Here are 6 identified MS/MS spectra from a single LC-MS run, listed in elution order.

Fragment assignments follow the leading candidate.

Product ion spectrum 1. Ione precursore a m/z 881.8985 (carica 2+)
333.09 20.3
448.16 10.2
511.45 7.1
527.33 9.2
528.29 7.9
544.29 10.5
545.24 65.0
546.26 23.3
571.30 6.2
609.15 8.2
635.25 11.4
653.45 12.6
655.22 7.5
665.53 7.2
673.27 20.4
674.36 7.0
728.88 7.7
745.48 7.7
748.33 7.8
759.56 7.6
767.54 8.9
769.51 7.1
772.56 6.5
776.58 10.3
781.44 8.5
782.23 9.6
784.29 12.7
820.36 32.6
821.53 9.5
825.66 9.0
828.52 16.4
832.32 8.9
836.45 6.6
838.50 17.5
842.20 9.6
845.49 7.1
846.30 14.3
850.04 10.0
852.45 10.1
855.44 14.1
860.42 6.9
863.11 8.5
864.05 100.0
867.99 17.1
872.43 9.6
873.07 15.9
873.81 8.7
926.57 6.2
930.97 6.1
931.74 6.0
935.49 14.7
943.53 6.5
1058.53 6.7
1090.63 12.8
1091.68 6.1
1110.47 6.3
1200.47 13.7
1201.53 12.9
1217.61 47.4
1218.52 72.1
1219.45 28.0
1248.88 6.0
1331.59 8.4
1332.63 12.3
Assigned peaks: 333.09 [y3] | 448.16 [y4] | 527.33 [y5-18] | 545.24 [y5] | 546.26 [b5] | 673.27 [y6] | 674.36 [y6+i] | 820.36 [y7] | 821.53 [y7+i] | 828.52 [b8] | 832.32 [y15(2+)] | 873.07 [precursor-18(2+)] | 935.49 [y8] | 943.53 [b9] | 1090.63 [b10] | 1091.68 [b10+i] | 1200.47 [b11-18 or y11-17] | 1217.61 [y11] | 1218.52 [b11] | 1219.45 [b11+i] | 1332.63 [y12]
Suggested sequence: VTTEDPANDFQPN[Deamidated]TGR [very likely]
Mods: deamidation on N13
Molecular formula: C73H111N21O30
Mass error: +1.1 ppm
From protein: Pyruvate carboxylase (Pcb, Q0E9E2)
Measured neutral mass: 1761.782 Da

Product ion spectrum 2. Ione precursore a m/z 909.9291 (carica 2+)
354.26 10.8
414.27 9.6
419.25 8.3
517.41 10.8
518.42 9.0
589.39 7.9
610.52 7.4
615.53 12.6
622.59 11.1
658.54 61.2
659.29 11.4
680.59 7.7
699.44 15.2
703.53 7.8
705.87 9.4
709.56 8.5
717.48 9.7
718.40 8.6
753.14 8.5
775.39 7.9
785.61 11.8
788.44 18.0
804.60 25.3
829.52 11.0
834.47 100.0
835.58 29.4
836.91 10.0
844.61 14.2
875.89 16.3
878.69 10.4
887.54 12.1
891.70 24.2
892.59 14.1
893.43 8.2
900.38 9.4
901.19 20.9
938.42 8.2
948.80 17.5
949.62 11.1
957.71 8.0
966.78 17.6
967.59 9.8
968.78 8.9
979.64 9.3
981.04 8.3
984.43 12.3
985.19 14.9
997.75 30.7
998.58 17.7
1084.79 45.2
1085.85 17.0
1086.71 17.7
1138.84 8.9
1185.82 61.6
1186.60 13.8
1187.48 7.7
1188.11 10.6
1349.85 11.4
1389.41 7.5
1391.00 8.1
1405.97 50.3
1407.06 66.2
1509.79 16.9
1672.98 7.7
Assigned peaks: 414.27 [b5] | 622.59 [y5] | 703.53 [y12(2+)] | 717.48 [b8-18] | 753.14 [y13(2+)] | 804.60 [b9-18] | 834.47 [y7] | 835.58 [y7+i] | 901.19 [precursor-18(2+)] | 957.71 [a10] | 979.64 [y8-18] | 997.75 [y8] | 998.58 [y8+i] | 1084.79 [y9] | 1085.85 [y9+i] | 1185.82 [y10] | 1405.97 [y12] | 1509.79 [b15]
Suggested sequence: GAN[Deamidated]AVGYTSYPDNVVYK [very likely]
Mods: deamidation on N3
Molecular formula: C82H119N19O28
Mass error: -1.9 ppm
Measured neutral mass: 1817.844 Da

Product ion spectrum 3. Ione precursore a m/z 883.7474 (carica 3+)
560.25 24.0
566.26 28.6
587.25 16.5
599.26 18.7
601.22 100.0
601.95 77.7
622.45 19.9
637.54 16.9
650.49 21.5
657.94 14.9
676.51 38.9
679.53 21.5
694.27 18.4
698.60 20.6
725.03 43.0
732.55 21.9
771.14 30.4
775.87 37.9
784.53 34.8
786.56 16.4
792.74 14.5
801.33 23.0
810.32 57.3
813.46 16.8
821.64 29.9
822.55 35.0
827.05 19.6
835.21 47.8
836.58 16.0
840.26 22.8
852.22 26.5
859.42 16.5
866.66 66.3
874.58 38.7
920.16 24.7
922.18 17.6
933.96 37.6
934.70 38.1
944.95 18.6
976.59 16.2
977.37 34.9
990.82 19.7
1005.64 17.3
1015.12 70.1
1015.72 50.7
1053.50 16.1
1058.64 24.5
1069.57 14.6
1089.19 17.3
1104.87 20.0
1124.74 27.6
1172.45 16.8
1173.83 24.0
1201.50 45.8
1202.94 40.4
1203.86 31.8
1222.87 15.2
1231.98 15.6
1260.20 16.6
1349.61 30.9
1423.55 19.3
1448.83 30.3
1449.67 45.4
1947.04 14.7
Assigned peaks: 676.51 [y6] | 679.53 [y14(2+)] | 725.03 [b15(2+)] | 784.53 [b7] | 933.96 [y20(2+)] | 976.59 [y9] | 1015.12 [y21(2+)] | 1053.50 [b10] | 1104.87 [y11] | 1201.50 [y12] | 1349.61 [b14] | 1448.83 [b15]
Suggested sequence: SGDVDFYPN[Deamidated]GPAAGVPGASNVVEAAMR [very likely]
Mods: deamidation on N9
Molecular formula: C114H173N31O40S
Mass error: +1.0 ppm
From protein: Vitellogenin-1 (Yp1, P02843)
Measured neutral mass: 2648.220 Da

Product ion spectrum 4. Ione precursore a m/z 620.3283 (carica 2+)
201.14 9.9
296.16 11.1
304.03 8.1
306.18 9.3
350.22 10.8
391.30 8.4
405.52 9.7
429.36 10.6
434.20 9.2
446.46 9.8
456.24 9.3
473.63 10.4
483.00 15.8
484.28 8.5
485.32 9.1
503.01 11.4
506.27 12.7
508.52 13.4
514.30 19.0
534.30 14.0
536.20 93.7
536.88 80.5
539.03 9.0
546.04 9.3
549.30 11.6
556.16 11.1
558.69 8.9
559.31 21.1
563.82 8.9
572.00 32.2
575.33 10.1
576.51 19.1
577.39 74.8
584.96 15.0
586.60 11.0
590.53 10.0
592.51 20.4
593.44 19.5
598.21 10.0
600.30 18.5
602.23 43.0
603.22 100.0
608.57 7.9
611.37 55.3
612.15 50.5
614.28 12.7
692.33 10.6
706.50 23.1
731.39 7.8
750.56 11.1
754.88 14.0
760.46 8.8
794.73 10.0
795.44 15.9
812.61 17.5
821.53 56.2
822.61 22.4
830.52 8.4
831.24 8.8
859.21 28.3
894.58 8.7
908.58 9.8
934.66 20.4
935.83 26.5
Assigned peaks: 306.18 [b3] | 391.30 [a4] | 446.46 [y4] | 534.30 [b5] | 536.20 [y9(2+)] | 559.31 [y5] | 572.00 [y10(2+)] | 611.37 [precursor-18(2+)] | 706.50 [y6] | 821.53 [y7] | 822.61 [y7+i] | 908.58 [b8] | 934.66 [y8]
Suggested sequence: PAHLDFLNQGK [near certain]
Mods: none
Molecular formula: C56H86N16O16
Mass error: +1.0 ppm
From protein: Jumonji, AT rich interactive domain protein 2 (Jarid2, Q9VT00)
Measured neutral mass: 1238.642 Da
Specificity: one end was not made by the enzyme

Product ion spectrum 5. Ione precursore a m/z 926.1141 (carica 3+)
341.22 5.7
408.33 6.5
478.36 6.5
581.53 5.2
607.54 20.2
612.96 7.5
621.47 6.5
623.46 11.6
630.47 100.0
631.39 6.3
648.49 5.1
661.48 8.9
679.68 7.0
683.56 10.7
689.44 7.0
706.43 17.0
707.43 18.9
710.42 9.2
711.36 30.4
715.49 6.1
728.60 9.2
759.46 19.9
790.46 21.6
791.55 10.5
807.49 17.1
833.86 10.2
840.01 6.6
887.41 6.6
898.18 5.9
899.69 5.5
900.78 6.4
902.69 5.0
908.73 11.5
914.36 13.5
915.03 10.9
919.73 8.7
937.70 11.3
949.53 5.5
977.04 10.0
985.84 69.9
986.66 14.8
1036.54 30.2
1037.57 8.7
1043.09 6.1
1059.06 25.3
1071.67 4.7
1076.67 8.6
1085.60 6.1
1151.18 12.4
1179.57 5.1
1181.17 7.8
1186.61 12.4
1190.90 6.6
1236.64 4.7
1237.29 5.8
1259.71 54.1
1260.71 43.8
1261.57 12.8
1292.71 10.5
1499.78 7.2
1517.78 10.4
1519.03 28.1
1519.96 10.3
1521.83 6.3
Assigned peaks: 478.36 [y4] | 607.54 [y5] | 630.47 [y12(2+)] | 689.44 [y6-17] | 706.43 [y6] | 790.46 [b7-17] | 791.55 [b7-17+i] | 807.49 [b7] | 985.84 [y20(2+)] | 1059.06 [y21(2+)] | 1076.67 [b10 or b22-18(2+)] | 1085.60 [b22(2+)] | 1181.17 [y23-18(2+)] | 1259.71 [y12] | 1292.71 [b26-18(2+)] | 1517.78 [b15]
Suggested sequence: LANVDFFPN[Deamidated]GPSTGVPGADNVVEATMR [very likely]
Mods: deamidation on N9
Molecular formula: C121H186N32O41S
Mass error: +1.1 ppm
Measured neutral mass: 2775.320 Da

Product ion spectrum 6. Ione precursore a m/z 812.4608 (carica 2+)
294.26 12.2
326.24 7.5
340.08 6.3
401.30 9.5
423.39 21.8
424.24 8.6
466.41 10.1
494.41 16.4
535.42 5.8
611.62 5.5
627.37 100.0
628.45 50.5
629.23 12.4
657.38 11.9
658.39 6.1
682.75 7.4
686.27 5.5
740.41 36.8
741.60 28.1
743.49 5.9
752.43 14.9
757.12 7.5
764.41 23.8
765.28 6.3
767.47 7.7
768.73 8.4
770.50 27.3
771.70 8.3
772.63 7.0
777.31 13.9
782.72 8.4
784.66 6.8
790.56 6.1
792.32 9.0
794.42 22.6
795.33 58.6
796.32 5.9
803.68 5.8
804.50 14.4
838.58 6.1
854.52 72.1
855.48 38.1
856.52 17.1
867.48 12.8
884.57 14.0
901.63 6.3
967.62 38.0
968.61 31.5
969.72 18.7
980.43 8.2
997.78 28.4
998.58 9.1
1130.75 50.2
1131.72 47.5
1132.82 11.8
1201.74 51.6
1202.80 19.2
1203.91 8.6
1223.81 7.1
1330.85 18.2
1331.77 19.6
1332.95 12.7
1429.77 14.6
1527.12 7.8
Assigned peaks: 294.26 [b3] | 401.30 [y3] | 423.39 [b4] | 424.24 [b4+i] | 466.41 [a5] | 494.41 [b5] | 627.37 [y5] | 628.45 [y5+i] | 657.38 [b6] | 658.39 [b6+i] | 740.41 [y6] | 752.43 [b7-18] | 764.41 [y13(2+)] | 770.50 [b7] | 771.70 [b7+i] | 803.68 [precursor-18(2+)] | 854.52 [y7] | 855.48 [y7+i] | 867.48 [b8-17] | 884.57 [b8] | 967.62 [y8] | 980.43 [b9-17] | 997.78 [b9] | 998.58 [b9+i] | 1130.75 [y9] | 1201.74 [y10] | 1202.80 [y10+i] | 1223.81 [b11] | 1330.85 [y11] | 1429.77 [y12] | 1527.12 [y13]
Suggested sequence: PPVEAYLNIPELIR [near certain]
Mods: none
Molecular formula: C76H122N18O21
Mass error: +2.4 ppm
From protein: Pyruvate carboxylase (Pcb, Q0E9E2)
Measured neutral mass: 1622.907 Da
Specificity: one end was not made by the enzyme

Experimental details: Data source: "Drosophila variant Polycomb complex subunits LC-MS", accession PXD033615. Origin (species): Drosophila melanogaster. Recorded for this sample: material: embryo nuclear extract; time: 12 to 24 h embryos; treatment: bait Ez and Jarid2 (split-tag); genotype: split-tag transgenic line; method: split-tag affinity purification. Proteins were cut into peptides with trypsin. The peptide ions were fragmented by CID. Fragment masses are of low resolution, good to about 0.5 m/z.